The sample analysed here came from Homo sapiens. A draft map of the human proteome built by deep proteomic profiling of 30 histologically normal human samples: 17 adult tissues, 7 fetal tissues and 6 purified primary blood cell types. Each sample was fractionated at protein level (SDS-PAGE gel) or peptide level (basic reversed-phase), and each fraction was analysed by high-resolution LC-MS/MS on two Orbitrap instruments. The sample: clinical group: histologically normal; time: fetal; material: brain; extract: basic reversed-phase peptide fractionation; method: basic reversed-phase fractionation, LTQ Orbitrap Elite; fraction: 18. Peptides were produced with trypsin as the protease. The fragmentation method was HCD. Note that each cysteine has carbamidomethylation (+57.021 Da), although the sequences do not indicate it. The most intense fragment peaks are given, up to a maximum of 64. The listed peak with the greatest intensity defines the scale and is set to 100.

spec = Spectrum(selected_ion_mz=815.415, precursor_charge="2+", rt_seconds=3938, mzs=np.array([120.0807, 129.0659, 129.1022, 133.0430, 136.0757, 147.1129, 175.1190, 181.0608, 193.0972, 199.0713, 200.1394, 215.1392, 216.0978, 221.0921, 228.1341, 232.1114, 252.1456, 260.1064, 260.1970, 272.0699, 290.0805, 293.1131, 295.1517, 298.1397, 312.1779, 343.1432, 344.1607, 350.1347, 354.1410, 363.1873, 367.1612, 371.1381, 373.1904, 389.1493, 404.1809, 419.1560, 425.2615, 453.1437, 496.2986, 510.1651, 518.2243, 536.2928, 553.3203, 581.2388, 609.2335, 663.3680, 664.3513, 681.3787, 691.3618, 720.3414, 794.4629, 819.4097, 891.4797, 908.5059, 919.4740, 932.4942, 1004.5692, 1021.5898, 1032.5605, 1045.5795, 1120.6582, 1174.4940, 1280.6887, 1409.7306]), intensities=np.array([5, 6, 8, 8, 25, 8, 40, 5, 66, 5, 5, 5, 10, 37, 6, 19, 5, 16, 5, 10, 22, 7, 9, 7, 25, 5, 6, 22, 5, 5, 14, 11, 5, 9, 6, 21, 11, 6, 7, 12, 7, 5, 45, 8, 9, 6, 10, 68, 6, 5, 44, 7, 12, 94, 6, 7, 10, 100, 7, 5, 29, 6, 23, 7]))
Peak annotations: internal GA = 129.0659, imm(C(cam)) = 133.0430, imm(Y) = 136.0757, y1 = 175.1190, a2 = 193.0972, internal LN-CO = 200.1394, b2 = 221.0921, internal LN = 228.1341, internal CV-CO = 232.1114, internal CV = 260.1064, internal EC-H2O = 272.0699, internal EC = 290.0805, internal YE = 293.1131, y2-NH3 = 295.1517, y2 = 312.1779, b3 = 350.1347, internal ECV-H2O = 371.1381, internal CVL = 373.1904, internal ECV = 389.1493, y3 = 425.2615, internal YEC = 453.1437, y4 = 496.2986, b4 = 510.1651, y5-NH3 = 536.2928, y5 = 553.3203, a5 = 581.2388, b5 = 609.2335, y6-NH3 = 664.3513, y6 = 681.3787, y7 = 794.4629, y8-NH3 = 891.4797, y8 = 908.5059, y9-NH3 = 1004.5692, y9 = 1021.5898, y10 = 1120.6582, y11 = 1280.6887, y12 = 1409.7306
Proposed peptide: GYECVLNIQGAIHR (0.99)
Modifications: only the fixed ones
Matched intensity: 82%
Cleavages seen: 12 of 13
Measured neutral mass: 1628.815 Da
Order not fixed by the main ion series: G1-Y2